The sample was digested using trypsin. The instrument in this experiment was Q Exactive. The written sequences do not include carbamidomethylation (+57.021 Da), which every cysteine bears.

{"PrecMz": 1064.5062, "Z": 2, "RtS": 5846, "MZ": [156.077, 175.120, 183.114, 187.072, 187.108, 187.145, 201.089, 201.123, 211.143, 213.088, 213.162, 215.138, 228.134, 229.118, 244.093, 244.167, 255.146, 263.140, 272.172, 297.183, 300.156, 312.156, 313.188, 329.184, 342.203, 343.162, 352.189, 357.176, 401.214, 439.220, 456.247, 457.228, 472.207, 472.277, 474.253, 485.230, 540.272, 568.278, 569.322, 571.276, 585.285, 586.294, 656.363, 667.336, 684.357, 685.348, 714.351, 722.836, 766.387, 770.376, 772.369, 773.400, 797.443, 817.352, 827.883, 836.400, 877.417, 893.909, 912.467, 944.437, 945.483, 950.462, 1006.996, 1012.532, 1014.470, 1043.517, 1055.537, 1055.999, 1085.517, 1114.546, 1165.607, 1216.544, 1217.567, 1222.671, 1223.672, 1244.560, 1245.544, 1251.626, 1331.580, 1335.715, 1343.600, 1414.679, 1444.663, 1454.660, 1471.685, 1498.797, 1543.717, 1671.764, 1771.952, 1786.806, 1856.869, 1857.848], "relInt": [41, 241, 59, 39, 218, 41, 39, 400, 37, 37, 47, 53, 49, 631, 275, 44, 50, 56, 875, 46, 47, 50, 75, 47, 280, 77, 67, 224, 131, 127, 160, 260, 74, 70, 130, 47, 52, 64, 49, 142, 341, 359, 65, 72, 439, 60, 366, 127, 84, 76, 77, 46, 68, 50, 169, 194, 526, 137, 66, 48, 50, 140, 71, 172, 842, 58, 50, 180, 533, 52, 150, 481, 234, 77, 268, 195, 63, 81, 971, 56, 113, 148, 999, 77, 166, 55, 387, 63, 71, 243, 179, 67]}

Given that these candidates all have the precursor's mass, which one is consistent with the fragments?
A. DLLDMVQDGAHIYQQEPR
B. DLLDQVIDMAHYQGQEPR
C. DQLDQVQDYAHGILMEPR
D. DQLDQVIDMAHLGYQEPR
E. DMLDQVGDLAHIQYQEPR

DLLDQVIDMAHYQGQEPR, choice B.

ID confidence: firm, 99%
Marked peaks: y1+ at 175.120, y2+ at 272.172, y3+ at 401.214, y5+ at 586.294, y6+ at 714.351, y7+ at 877.417, y8+ at 1014.470, y9+ at 1085.517, y10+ at 1216.544, y11+ at 1331.580, y12+ at 1444.663, y12++ at 722.836, y13+ at 1543.717, y13++ at 772.369, y14+ at 1671.764, y14++ at 836.400, y15+ at 1786.806, y15++ at 893.909, y16++ at 950.462, y17++ at 1006.996, b2+ at 229.118, b3+ at 342.203, b4+ at 457.228, b5+ at 585.285, b6+ at 684.357, b7+ at 797.443, b8+ at 912.467, b9+ at 1043.517, b10+ at 1114.546, b11+ at 1251.626, b12+ at 1414.679, b16+ at 1856.869, y2-NH3+ at 255.146, y5-H2O+ at 568.278, y14-NH3++ at 827.883, b4-H2O+ at 439.220, b6-NH3+ at 667.336, a2+ at 201.123, a6+ at 656.363, prec-NH3++ at 1055.999, int(VI) at 213.162, int(QV) at 228.134, int(DQ) at 244.093, int(DQV) at 343.162, int(LDQ) at 357.176, int(LDQV) at 456.247